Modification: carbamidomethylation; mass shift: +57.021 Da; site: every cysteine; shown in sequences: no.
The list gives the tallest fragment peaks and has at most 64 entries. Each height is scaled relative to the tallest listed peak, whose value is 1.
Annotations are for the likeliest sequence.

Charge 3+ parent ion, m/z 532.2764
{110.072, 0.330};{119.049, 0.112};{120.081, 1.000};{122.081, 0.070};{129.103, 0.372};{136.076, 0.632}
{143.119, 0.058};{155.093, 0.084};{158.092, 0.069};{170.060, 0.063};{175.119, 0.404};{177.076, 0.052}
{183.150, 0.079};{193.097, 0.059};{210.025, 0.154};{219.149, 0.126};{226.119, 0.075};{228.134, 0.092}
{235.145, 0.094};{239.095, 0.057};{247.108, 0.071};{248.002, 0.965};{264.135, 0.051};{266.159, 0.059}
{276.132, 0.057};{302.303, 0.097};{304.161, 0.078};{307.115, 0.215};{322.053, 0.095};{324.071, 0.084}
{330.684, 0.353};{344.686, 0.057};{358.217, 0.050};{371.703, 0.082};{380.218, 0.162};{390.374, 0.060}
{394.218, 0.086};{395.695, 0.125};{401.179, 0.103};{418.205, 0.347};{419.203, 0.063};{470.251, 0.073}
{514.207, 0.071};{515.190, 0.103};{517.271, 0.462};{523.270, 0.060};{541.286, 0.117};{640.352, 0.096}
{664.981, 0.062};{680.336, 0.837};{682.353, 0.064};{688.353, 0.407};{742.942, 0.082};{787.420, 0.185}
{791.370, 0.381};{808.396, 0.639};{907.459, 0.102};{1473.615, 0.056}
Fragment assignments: 175.119 = y1 | 304.161 = y2 | 418.205 = y3 | 517.271 = y4 | 680.336 = y5 | 808.396 = y6 | 907.459 = y7 | 266.159 = b2 | 470.251 = b4 | 541.286 = b5 | 688.353 = b6 | 344.686 = b6^2 | 787.420 = b7 | 394.218 = b7^2 | 158.092 = y1-NH3 | 401.179 = y3-NH3 | 791.370 = y6-NH3 | 395.695 = y6-H2O^2 | 523.270 = b5-H2O | 228.134 = int(VQ) | 276.132 = int(GFA) | 110.072 = Imm-H | 120.081 = Imm-F | 136.076 = Imm-Y
ID: HKGFAFVQYVNER [firm]
Molecular formula: C74H107N21O19
Error: +1.4 ppm
Share of listed intensity explained: 61%
Protein match: Heterogeneous nuclear ribonucleoproteins C1/C2 (HNRNPC, P07910)
Location: 49-61
Species: Homo sapiens
Precursor neutral mass: 1593.807 Da
Order not shown by the fragments: H1-K2, G3-F4

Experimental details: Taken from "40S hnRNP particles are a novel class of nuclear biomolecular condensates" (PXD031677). Sample source (organism): Homo sapiens. The peptides result from digestion with trypsin.